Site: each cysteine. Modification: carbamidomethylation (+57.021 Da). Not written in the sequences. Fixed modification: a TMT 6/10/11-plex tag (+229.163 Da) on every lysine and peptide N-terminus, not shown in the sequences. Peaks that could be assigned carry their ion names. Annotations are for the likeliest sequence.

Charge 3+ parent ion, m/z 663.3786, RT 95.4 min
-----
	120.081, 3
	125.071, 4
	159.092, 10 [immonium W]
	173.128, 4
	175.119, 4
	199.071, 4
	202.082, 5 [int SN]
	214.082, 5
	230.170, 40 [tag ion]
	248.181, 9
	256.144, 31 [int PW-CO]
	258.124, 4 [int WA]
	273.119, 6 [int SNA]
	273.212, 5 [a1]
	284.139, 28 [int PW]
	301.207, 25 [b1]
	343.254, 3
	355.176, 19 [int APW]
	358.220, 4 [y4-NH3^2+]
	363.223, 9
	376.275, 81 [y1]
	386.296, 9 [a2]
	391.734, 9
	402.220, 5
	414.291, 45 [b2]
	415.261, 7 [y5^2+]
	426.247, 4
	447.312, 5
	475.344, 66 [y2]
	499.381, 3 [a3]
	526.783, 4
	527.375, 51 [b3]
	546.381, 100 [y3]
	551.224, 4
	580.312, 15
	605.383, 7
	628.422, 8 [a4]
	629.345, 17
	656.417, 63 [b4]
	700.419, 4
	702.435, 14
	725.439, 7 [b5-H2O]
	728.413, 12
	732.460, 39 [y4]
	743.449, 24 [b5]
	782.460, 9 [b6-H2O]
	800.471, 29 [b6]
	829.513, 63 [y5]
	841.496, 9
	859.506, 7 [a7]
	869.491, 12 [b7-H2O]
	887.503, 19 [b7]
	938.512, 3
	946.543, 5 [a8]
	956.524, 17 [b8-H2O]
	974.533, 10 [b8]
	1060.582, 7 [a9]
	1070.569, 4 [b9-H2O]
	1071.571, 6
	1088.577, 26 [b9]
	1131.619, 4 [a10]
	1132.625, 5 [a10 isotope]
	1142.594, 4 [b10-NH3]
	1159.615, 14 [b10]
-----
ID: AILESGSSNAPWAVK [0.99]
Mods: only the fixed ones
Molecular formula: C84[13C]8H148N20[15N]2O26
Precursor mass error: -0.2 ppm
Share of listed intensity explained: 85%
Bond coverage: 14 of 14
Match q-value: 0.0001
From protein: Cholinesterase (Bche, Q03311)
Protein positions: 249-263
Taxon: Mus musculus
Observed mass: 1987.114 Da
Residues whose order the peaks leave open: none

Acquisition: Sample origin: Mus musculus. Sample details: material: jejunal tissue. The protease here was trypsin. Spectra from Orbitrap Fusion Lumos, fragmentation method HCD.